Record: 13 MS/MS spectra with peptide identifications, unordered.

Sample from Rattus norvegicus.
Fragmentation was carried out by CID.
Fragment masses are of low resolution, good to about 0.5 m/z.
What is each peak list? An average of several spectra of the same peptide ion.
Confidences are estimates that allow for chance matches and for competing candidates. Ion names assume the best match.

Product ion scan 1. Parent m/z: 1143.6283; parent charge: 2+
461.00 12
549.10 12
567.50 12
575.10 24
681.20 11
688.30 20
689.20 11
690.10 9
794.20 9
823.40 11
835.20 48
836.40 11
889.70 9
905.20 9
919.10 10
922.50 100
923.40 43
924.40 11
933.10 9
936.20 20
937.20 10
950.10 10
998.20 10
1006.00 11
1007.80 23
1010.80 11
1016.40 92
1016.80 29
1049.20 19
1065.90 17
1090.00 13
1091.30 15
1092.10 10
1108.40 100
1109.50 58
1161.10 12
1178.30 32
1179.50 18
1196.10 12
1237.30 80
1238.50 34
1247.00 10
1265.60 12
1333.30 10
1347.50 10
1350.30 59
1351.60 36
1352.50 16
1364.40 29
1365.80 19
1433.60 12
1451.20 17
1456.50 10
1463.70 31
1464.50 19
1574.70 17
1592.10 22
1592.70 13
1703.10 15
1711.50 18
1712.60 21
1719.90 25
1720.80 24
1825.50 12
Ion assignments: 461.00 (y4) | 575.10 (y5) | 688.30 (y6) | 835.20 (y7) | 922.50 (y8) | 1108.40 (y9) | 1237.30 (y10) | 1350.30 (y11) | 1463.70 (y12) | 1719.90 (y14) | 1016.40 (y17++) | 823.40 (b8) | 936.20 (b9) | 1178.30 (b11) | 1364.40 (b12) | 905.20 (y8-NH3) | 1091.30 (y9-NH3) | 549.10 (b6-H2O) | 919.10 (b9-NH3) | 1347.50 (b12-NH3) | 1433.60 (b13-H2O) | 689.20 (y6 M+1) | 923.40 (y8 M+1) | 937.20 (b9 M+1) | 1109.50 (y9 M+1) | 1179.50 (b11 M+1) | 1238.50 (y10 M+1) | 1464.50 (y12 M+1) | 1720.80 (y14 M+1)
Rank 1: VGVPTIQQLLEWSFINSNLK
Confidence: confident
Modified residues: none; Calculated monoisotopic mass: 2285.2420 Da; Intensity explained: 66%; Protein: Ubiquitin carboxyl-terminal hydrolase CYLD (Cyld, Q66H62); Protein's organism: Rattus norvegicus

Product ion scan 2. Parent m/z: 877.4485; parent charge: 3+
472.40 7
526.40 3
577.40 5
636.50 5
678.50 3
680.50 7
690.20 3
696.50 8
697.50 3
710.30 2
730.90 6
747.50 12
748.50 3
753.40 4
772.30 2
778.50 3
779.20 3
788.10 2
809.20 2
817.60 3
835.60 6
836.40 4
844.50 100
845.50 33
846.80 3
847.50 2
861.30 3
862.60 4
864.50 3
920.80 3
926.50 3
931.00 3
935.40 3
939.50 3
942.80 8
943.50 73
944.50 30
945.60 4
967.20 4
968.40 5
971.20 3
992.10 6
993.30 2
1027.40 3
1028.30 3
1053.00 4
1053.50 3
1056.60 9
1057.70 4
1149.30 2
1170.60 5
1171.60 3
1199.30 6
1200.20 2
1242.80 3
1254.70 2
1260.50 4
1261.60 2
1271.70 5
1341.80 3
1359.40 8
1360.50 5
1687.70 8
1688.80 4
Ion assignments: 577.40 (y5) | 747.50 (y7) | 943.50 (y9) | 1056.60 (y10) | 1170.60 (y11) | 1271.70 (y12) | 939.50 (y18++) | 1053.00 (y21++) | 526.40 (b7) | 696.50 (b9) | 753.40 (b10) | 1260.50 (b15) | 680.50 (b16++) | 730.90 (b17++) | 788.10 (b18++) | 1687.70 (b19) | 844.50 (b19++) | 942.80 (b21++) | 971.20 (b22++) | 1199.30 (b26++) | 926.50 (y9-NH3) | 1254.70 (y12-NH3) | 697.50 (b9 M+1) | 748.50 (y7 M+1) | 944.50 (y9 M+1) | 1057.70 (y10 M+1) | 1171.60 (y11 M+1) | 1261.60 (b15 M+1) | 1688.80 (b19 M+1)
Rank 1: VAGAGAVGLGGDYDGVTNLPVGLEDVSK
Confidence: probable
Modified residues: none; Calculated monoisotopic mass: 2629.3235 Da; Intensity explained: 68%; Protein: Dipeptidase 1 (Dpep1, P31430); Protein's organism: Rattus norvegicus

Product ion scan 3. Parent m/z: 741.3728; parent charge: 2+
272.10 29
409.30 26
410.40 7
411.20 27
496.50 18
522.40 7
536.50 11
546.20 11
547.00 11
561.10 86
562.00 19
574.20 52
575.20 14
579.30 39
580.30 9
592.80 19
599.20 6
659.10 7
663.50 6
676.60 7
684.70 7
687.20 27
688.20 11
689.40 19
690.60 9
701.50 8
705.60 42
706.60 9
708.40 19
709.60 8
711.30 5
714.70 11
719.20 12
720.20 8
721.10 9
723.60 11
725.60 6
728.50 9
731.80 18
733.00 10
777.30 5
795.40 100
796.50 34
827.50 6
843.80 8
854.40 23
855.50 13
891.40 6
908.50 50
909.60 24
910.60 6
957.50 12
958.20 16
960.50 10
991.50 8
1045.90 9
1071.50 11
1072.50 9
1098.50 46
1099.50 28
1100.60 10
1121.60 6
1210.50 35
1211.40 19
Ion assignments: 272.10 (y2) | 409.30 (y3) | 522.40 (y4) | 579.30 (y5) | 708.40 (y6) | 795.40 (y7) | 908.50 (y8) | 1071.50 (y9) | 536.50 (y9++) | 592.80 (y10++) | 411.20 (b4) | 574.20 (b5) | 687.20 (b6) | 960.50 (b9) | 1210.50 (b11) | 777.30 (y7-H2O) | 891.40 (y8-NH3) | 546.20 (a5) | 410.40 (y3 M+1) | 575.20 (b5 M+1) | 580.30 (y5 M+1) | 688.20 (b6 M+1) | 709.60 (y6 M+1) | 796.50 (y7 M+1) | 909.60 (y8 M+1) | 1072.50 (y9 M+1) | 1211.40 (b11 M+1)
Rank 1: Q[Gln->pyro-Glu]ADLYISEGLHPR
Confidence: confident
Modified residues: cyclisation to pyroglutamate on Q1; Calculated monoisotopic mass: 1480.7310 Da; Intensity explained: 53%

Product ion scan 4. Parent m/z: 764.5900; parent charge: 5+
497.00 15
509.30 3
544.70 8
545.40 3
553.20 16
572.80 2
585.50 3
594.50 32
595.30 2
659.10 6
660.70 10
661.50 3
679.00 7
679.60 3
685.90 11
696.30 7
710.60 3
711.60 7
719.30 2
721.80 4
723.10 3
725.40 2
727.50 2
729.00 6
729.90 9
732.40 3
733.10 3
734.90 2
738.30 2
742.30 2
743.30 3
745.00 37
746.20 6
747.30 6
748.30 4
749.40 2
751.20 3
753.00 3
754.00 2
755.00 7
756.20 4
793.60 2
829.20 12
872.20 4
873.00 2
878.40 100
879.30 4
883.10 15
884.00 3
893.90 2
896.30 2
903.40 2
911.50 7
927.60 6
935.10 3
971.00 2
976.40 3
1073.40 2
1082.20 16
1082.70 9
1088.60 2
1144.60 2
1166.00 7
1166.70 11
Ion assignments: 725.40 (y7) | 660.70 (y14++) | 745.00 (y16++) | 829.20 (y18++) | 685.90 (y22+++) | 878.40 (y27+++) | 1088.60 (b11) | 544.70 (b11++) | 594.50 (b12++) | 883.10 (b17++) | 1082.20 (b21++)
Rank 1: THPTPVPSEAAVPQRPVPEGDPAPAPAPASATPATSGHR
Confidence: probable
Modified residues: none; Calculated monoisotopic mass: 3817.9136 Da; Intensity explained: 52%; Protein: N-terminal kinase-like protein (Scyl1, Q5M9F8); Protein's organism: Rattus norvegicus

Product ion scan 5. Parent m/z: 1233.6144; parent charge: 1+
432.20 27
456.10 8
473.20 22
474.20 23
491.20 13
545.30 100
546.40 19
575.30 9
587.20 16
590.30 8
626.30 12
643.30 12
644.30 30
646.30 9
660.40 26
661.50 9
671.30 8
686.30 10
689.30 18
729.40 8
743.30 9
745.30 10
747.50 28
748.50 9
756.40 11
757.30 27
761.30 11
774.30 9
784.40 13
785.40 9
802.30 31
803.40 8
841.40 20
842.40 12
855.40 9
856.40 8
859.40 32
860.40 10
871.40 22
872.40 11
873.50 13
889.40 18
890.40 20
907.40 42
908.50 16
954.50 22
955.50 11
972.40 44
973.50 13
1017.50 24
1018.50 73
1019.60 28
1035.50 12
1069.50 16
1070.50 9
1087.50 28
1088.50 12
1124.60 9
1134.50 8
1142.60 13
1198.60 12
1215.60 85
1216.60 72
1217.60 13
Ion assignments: 432.20 (y4) | 545.30 (y5) | 660.40 (y6) | 907.40 (y8) | 1035.50 (y9) | 1134.50 (y10) | 689.30 (b6) | 802.30 (b7) | 859.40 (b8) | 972.40 (b9) | 1087.50 (b10) | 729.40 (y7-H2O) | 889.40 (y8-H2O) | 1017.50 (y9-H2O) | 1018.50 (y9-NH3) | 671.30 (b6-H2O) | 784.40 (b7-H2O) | 841.40 (b8-H2O) | 954.50 (b9-H2O) | 1069.50 (b10-H2O) | 1215.60 (p-H2O) | 546.40 (y5 M+1) | 661.50 (y6 M+1) | 785.40 (b7-H2O M+1) | 803.40 (b7 M+1) | 842.40 (b8-H2O M+1) | 860.40 (b8 M+1) | 908.50 (y8 M+1) | 955.50 (b9-H2O M+1) | 973.50 (b9 M+1) | 1019.60 (y9-NH3 M+1) | 1070.50 (b10-H2O M+1) | 1088.50 (b10 M+1)
Rank 1: VVQC[Carbamidomethyl]SDLGLDK
Confidence: confident
Modified residues: carbamidomethylation on C4; Calculated monoisotopic mass: 1232.6071 Da; Intensity explained: 63%; Protein: Decorin (Dcn, Q01129); Protein's organism: Rattus norvegicus

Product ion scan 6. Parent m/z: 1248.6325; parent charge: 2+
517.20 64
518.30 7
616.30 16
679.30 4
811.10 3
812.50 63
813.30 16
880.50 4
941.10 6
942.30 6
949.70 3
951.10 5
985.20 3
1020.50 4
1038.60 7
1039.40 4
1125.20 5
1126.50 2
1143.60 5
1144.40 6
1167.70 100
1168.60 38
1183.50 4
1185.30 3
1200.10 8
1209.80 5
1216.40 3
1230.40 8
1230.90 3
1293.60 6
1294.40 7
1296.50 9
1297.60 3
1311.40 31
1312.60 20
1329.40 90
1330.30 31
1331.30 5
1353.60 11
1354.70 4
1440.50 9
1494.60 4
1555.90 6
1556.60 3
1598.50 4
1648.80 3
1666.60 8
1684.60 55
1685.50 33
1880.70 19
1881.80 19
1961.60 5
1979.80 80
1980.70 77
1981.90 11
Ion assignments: 517.20 (y5) | 616.30 (y6) | 812.50 (y8) | 1167.70 (y11) | 1296.50 (y12) | 1353.60 (y13) | 1440.50 (y14) | 1598.50 (y16) | 985.20 (b11) | 1143.60 (b13) | 1329.40 (b15) | 1684.60 (b18) | 1880.70 (b20) | 1979.80 (b21) | 1494.60 (y15-NH3) | 880.50 (b10-H2O) | 1038.60 (b12-H2O) | 1126.50 (b13-NH3) | 1183.50 (b14-NH3) | 1311.40 (b15-H2O) | 1666.60 (b18-H2O) | 518.30 (y5 M+1) | 1168.60 (y11 M+1) | 1297.60 (y12 M+1) | 1312.60 (b15-H2O M+1) | 1330.30 (b15 M+1) | 1354.70 (y13 M+1) | 1881.80 (b20 M+1) | 1980.70 (b21 M+1)
Rank 1: VVNAAIATASSASGEPEEPVVPSASR
Confidence: probable
Modified residues: none; Calculated monoisotopic mass: 2495.2504 Da; Intensity explained: 82%; Protein: Spectrin beta chain, non-erythrocytic 2 (Sptbn2, Q9QWN8); Protein's organism: Rattus norvegicus

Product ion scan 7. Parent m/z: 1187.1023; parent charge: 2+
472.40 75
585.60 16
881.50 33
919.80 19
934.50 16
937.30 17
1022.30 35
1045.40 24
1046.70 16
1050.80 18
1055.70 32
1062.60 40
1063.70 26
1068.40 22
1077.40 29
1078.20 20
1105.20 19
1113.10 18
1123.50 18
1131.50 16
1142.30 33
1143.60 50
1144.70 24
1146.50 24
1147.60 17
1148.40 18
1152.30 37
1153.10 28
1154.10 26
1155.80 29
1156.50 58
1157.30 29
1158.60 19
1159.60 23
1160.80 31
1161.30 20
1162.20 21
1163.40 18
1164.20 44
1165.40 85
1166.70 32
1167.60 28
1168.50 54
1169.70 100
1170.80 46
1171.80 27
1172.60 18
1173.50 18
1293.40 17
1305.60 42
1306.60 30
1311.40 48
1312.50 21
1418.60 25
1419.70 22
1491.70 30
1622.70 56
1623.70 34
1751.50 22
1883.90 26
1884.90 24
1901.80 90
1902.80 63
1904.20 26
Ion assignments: 472.40 (y4) | 934.50 (y8) | 1062.60 (y9) | 1305.60 (y11) | 1418.60 (y12) | 1622.70 (y14) | 1022.30 (y18++) | 1068.40 (b10) | 1311.40 (b12) | 1901.80 (b17) | 1045.40 (y9-NH3) | 937.30 (b9-H2O) | 1293.40 (b12-H2O) | 1883.90 (b17-H2O) | 1063.70 (y9 M+1) | 1306.60 (y11 M+1) | 1312.50 (b12 M+1) | 1419.70 (y12 M+1) | 1623.70 (y14 M+1) | 1902.80 (b17 M+1)
Rank 1: TTQSGFEGFIKDQFTTLPEVK
Confidence: probable
Modified residues: none; Calculated monoisotopic mass: 2372.1900 Da; Intensity explained: 36%; Protein: Uricase (Uox, P09118); Protein's organism: Rattus norvegicus

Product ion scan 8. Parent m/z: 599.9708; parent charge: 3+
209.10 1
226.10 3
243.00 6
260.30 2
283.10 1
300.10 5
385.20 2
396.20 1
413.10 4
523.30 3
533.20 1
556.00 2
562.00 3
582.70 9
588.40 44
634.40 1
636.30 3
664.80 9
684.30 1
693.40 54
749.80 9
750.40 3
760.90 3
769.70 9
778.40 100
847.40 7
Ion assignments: 260.30 (y2) | 523.30 (y10++) | 636.30 (y12++) | 664.80 (y13++) | 693.40 (y14++) | 749.80 (y15++) | 778.40 (y16++) | 562.00 (y17+++) | 243.00 (b2) | 300.10 (b3) | 413.10 (b4) | 582.70 (b12++) | 226.10 (b2-NH3) | 760.90 (b16-H2O++) | 769.70 (b16++ or y16-H2O++)
Rank 1: NQGLGGPEPAKDTGTDLK
Confidence: confident
Modified residues: none; Calculated monoisotopic mass: 1796.8905 Da; Intensity explained: 77%; Protein: Microtubule-associated protein 6 (Map6, Q63560); Protein's organism: Rattus norvegicus

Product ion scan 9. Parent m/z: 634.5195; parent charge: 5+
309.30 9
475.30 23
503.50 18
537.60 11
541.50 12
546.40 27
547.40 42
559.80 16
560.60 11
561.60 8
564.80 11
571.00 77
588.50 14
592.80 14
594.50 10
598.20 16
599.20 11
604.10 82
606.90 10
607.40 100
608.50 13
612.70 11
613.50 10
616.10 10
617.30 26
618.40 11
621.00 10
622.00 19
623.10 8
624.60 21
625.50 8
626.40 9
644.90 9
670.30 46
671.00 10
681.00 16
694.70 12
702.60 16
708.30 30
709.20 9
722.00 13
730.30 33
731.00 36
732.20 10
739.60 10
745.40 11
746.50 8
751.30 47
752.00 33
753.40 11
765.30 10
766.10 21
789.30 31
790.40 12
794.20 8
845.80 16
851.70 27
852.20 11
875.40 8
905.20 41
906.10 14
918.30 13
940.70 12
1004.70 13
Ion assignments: 475.30 (y3) | 546.40 (y4) | 617.30 (y5) | 789.30 (y7) | 918.30 (y8) | 681.00 (y12++) | 730.30 (y13++) | 766.10 (y14++) | 739.60 (b7) | 503.50 (b9++) | 559.80 (b10++) | 588.50 (b11++) | 644.90 (b12++) | 694.70 (b13++) | 547.40 (b15+++) | 571.00 (b16+++) | 905.20 (b17++) | 604.10 (b17+++) | 940.70 (b18++) | 1004.70 (b19++) | 670.30 (b19+++) | 708.30 (b20+++) | 751.30 (b14++ or b21+++) | 618.40 (y5 M+1) | 790.40 (y7 M+1)
Rank 1: RLNGVQAHELGLVNHAVAQNEEGDAAYHR
Confidence: confident
Modified residues: none; Calculated monoisotopic mass: 3167.5609 Da; Intensity explained: 54%

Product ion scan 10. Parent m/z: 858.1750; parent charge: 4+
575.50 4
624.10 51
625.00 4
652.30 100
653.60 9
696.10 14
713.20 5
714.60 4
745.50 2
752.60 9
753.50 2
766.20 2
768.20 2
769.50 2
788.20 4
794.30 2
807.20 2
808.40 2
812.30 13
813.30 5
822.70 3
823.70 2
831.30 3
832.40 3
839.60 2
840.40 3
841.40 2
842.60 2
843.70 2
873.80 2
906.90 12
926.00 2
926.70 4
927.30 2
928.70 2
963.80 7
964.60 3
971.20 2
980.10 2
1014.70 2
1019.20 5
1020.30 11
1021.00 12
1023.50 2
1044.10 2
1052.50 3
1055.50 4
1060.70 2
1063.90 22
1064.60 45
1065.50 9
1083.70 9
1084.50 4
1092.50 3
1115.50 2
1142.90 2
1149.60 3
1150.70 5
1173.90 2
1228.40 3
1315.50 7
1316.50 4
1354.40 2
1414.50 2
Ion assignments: 1052.50 (y9) | 1149.60 (y10) | 624.10 (y11++) | 652.30 (y12++) | 696.10 (y13++) | 752.60 (y14++) | 926.00 (y17++) | 906.90 (y26+++) | 713.20 (b6) | 812.30 (b7) | 1021.00 (b19++) | 1063.90 (b20++) | 1092.50 (b21++) | 794.30 (b7-H2O) | 1083.70 (b21-H2O++) | 813.30 (b7 M+1)
Rank 1: SYIEGYVPSQADVAVFEAISGPPPADLC[Carbamidomethyl]HALR
Confidence: probable
Modified residues: carbamidomethylation on C28; Calculated monoisotopic mass: 3428.6711 Da; Intensity explained: 57%; Protein: Elongation factor 1-beta (Eef1b2, A6IPG1); Protein's organism: Rattus norvegicus

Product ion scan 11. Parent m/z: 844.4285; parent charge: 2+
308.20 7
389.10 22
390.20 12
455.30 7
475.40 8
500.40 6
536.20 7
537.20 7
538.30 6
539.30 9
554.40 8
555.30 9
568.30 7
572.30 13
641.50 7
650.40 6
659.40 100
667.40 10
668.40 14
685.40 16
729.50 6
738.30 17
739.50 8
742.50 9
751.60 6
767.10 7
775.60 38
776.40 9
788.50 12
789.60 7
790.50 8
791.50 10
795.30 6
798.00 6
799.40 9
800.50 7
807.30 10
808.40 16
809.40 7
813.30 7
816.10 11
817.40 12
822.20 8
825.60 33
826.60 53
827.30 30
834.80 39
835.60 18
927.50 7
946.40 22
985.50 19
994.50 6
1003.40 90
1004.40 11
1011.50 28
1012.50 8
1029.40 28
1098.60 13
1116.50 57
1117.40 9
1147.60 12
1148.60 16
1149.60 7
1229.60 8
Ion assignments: 475.40 (y5) | 659.40 (y7) | 788.50 (y8) | 946.40 (y10) | 1003.40 (y11) | 1116.50 (y12) | 1229.60 (y13) | 751.60 (y16++) | 572.30 (b6) | 685.40 (b7) | 1029.40 (b11) | 985.50 (y11-H2O) | 554.40 (b6-H2O) | 555.30 (b6-NH3) | 667.40 (b7-H2O) | 668.40 (b7-NH3) | 1011.50 (b11-H2O) | 742.50 (b8 or y16-H2O++) | 1098.60 (a12 or y12-H2O) | 789.60 (y8 M+1) | 1004.40 (y11 M+1) | 1117.40 (y12 M+1)
Rank 1: VSASNILGTGEPSGPSSK
Confidence: confident
Modified residues: none; Calculated monoisotopic mass: 1686.8424 Da; Intensity explained: 48%; Protein: Contactin-2 (Cntn2, P22063); Protein's organism: Rattus norvegicus

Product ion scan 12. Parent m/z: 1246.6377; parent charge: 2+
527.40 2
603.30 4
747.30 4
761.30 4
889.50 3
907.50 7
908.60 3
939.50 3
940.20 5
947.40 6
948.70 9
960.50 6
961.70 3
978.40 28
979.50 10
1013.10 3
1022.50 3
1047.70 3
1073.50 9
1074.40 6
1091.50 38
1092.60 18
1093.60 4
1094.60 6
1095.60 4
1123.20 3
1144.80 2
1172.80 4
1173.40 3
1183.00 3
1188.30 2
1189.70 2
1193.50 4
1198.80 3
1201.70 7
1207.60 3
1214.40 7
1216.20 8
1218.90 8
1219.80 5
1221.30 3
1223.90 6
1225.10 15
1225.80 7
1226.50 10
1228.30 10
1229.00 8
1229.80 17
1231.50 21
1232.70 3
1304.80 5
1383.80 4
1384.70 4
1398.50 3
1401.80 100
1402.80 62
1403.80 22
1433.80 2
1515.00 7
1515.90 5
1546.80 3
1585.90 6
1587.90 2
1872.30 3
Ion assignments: 527.40 (y4) | 747.30 (y6) | 947.40 (y8) | 1094.60 (y9) | 1207.60 (y10) | 1304.80 (y11) | 1401.80 (y12) | 1515.00 (y13) | 1585.90 (y14) | 907.50 (b9) | 978.40 (b10) | 1091.50 (b11) | 1189.70 (y10-H2O) | 1383.80 (y12-H2O) | 603.30 (b6-H2O) | 761.30 (b8-H2O) | 889.50 (b9-H2O) | 960.50 (b10-H2O) | 1073.50 (b11-H2O) | 908.60 (b9 M+1) | 979.50 (b10 M+1) | 1074.40 (b11-H2O M+1) | 1092.60 (b11 M+1) | 1095.60 (y9 M+1) | 1402.80 (y12 M+1) | 1515.90 (y13 M+1)
Rank 1: Q[Gln->pyro-Glu]HASLTGTQALPPLFSLGYHQSR
Confidence: probable
Modified residues: cyclisation to pyroglutamate on Q1; Calculated monoisotopic mass: 2491.2608 Da; Intensity explained: 61%

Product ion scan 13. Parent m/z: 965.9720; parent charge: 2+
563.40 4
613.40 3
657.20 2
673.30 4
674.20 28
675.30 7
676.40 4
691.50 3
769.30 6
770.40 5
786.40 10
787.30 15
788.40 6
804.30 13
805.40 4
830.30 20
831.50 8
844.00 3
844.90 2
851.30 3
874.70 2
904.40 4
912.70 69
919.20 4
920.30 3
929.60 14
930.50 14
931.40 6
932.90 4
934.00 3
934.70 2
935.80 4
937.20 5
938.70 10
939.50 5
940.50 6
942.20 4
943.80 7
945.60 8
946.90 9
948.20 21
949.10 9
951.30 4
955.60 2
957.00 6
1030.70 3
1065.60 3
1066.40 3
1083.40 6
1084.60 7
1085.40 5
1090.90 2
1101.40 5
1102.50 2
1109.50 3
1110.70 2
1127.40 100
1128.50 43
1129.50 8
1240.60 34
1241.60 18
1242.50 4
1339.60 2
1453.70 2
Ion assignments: 613.40 (y5) | 830.30 (y7) | 1127.40 (y10) | 1240.60 (y11) | 1339.60 (y12) | 1453.70 (y13) | 804.30 (b7) | 1101.40 (b10) | 1109.50 (y10-H2O) | 673.30 (b6-H2O) | 674.20 (b6-NH3) | 786.40 (b7-H2O) | 787.30 (b7-NH3) | 1083.40 (b10-H2O) | 675.30 (b6-NH3 M+1) | 788.40 (b7-NH3 M+1) | 805.40 (b7 M+1) | 1102.50 (b10 M+1) | 1110.70 (y10-H2O M+1) | 1128.50 (y10 M+1) | 1241.60 (y11 M+1)
Rank 1: QDFSNVLPTVGC[Carbamidomethyl]AFFTK
Confidence: confident
Modified residues: carbamidomethylation on C12; Calculated monoisotopic mass: 1929.9295 Da; Intensity explained: 52%